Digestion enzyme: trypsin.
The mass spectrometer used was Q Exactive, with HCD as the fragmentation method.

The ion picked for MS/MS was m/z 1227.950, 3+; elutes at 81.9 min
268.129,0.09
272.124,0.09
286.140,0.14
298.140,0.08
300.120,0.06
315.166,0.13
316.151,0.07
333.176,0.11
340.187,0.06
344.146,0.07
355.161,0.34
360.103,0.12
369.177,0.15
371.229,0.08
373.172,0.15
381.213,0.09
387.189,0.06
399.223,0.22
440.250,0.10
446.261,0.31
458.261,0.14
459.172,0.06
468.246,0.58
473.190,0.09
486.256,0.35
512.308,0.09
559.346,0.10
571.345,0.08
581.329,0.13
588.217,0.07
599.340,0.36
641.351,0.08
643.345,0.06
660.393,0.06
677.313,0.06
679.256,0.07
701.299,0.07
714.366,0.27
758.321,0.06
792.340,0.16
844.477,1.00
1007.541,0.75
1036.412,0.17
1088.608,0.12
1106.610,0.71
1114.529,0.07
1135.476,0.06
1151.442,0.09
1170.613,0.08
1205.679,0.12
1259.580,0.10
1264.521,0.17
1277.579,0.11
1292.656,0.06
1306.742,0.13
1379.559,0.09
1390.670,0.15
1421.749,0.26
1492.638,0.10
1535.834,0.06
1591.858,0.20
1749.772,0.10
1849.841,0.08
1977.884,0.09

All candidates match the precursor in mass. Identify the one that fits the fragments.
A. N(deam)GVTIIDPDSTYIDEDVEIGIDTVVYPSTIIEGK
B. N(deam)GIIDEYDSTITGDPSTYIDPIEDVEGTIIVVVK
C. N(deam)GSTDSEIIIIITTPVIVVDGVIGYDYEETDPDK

N(deam)GVTIIDPDSTYIDEDVEIGIDTVVYPSTIIEGK, choice A. Ion types: b and y; matched: 20 for A, 2 for B and 0 for C.

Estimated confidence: 98%
Fragment matches: 272.124 [b3]; 286.140 [int GID]; 300.120 [int PDS]; 315.166 [y3-H2O]; 316.151 [y3-NH3]; 333.176 [y3]; 344.146 [int EDV]; 355.161 [b4-H2O]; 360.103 [int DED]; 371.229 [int GVTI]; 373.172 [b4]; 387.189 [int GIDT]; 399.223 [int VEIG]; 446.261 [y4]; 458.261 [a5]; 459.172 [int DEDV]; 468.246 [b5-H2O]; 473.190 [int IDED]; 486.256 [b5]; 512.308 [int PSTII]; 559.346 [y5]; 571.345 [a6]; 581.329 [b6-H2O]; 599.340 [b6]; 641.351 [int PSTIIE]; 660.393 [y6]; 677.313 [int PDSTYI]; 714.366 [b7]; 844.477 [y8]; 1007.541 [y9]; 1088.608 [y10-H2O]; 1106.610 [y10]; 1114.529 [b11]; 1205.679 [y11]; 1259.580 [b12-H2O]; 1277.579 [b12]; 1390.670 [b13]; 1421.749 [y13]; 1591.858 [y15]; 1749.772 [b16]; 1977.884 [b18]